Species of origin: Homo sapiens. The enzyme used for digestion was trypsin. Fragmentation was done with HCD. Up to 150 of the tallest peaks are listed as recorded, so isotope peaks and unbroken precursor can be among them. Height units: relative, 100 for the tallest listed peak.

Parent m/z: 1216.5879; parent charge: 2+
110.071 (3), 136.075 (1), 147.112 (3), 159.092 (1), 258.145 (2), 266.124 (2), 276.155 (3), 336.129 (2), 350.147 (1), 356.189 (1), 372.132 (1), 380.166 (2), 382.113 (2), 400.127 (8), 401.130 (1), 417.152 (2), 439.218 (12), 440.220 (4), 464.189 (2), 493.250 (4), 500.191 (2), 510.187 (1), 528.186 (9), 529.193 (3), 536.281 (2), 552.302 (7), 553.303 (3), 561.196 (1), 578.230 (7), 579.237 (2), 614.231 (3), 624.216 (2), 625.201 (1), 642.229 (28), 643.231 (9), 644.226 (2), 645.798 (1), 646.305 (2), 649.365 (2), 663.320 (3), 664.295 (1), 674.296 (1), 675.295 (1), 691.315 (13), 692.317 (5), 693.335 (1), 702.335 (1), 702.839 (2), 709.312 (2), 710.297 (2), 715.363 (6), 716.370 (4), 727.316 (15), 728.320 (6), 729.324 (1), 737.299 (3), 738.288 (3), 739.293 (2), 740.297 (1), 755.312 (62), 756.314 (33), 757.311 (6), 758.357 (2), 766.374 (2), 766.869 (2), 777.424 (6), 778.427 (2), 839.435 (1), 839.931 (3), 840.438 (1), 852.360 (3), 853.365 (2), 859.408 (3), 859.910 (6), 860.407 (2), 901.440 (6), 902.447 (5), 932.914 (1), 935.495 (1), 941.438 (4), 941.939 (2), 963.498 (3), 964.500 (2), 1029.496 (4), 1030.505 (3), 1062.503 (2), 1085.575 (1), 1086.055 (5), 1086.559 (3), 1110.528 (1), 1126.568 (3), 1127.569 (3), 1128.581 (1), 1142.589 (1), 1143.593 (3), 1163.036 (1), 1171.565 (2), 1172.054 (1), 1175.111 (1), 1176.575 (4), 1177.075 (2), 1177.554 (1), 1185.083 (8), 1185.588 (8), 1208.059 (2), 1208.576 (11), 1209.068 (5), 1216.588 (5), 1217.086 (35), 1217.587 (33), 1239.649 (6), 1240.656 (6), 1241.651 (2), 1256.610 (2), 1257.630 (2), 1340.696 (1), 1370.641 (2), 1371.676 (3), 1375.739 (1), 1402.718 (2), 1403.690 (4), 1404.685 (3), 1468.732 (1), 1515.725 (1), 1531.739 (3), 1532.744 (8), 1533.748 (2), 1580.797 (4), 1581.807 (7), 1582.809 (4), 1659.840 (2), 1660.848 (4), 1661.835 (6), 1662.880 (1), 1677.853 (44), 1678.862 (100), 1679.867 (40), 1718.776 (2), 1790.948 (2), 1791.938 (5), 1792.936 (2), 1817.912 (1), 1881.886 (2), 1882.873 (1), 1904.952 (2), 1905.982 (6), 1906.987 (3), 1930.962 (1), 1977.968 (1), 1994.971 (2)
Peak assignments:
mz,ion
147.112,y1
276.155,y2
439.218,y3
552.302,y4
715.363,y5
901.440,y6
1029.496,y7
1142.589,y8
1256.610,y9
1580.797,y12
1677.853,y13
839.435,y13++
1790.948,y14
400.127,b3
528.186,b4
642.229,b5
755.312,b6
852.360,b7
1062.503,b9
645.798,b11++
1403.690,b12
702.335,b12++
1531.739,b13
766.374,b13++
859.408,b14++
258.145,y2-H2O
1659.840,y13-H2O
1660.848,y13-NH3
336.129,b3-CH4SO
382.113,b3-H2O
464.189,b4-CH4SO
578.230,b5-CH4SO
624.216,b5-H2O
625.201,b5-NH3
691.315,b6-CH4SO
737.299,b6-H2O
738.288,b6-NH3
693.335,b12-H2O++
372.132,a3
500.191,a4
614.231,a5
727.316,a6
1208.059,parent-NH3++
1216.588,parent++
266.124,int(HQ)
350.147,int(WY)
380.166,int(HQN)
440.220,int(YIY)
493.250,int(HQNI)
536.281,int(PPLNN)
649.365,int(PPLNNL)
110.071,immonium H
136.075,immonium Y
159.092,immonium W
401.130,b3 13C
529.193,b4 13C
553.303,y4 13C
579.237,b5-CH4SO 13C
643.231,b5 13C
692.317,b6-CH4SO 13C
716.370,y5 13C
728.320,a6 13C
729.324,a6 13C2
739.293,b6-NH3 13C
740.297,b6-NH3 13C2
756.314,b6 13C
757.311,b6 13C2
766.869,b13++ 13C
853.365,b7 13C
859.910,b14++ 13C
860.407,b14++ 13C2
902.447,y6 13C
1030.505,y7 13C
1404.685,b12 13C
1581.807,y12 13C
1582.809,y12 13C2
Leading candidate: M[+15.9949]DHQNIPPLNNLQWYIYEK
Match confidence: 0.99
Competing matches: none in contention
Intensity explained: 52% | Bond coverage: 15 of 18 | Source protein: Gastrokine-2 (GKN2, Q86XP6) | Taxon: Homo sapiens | Neutral mass: 2431.161 Da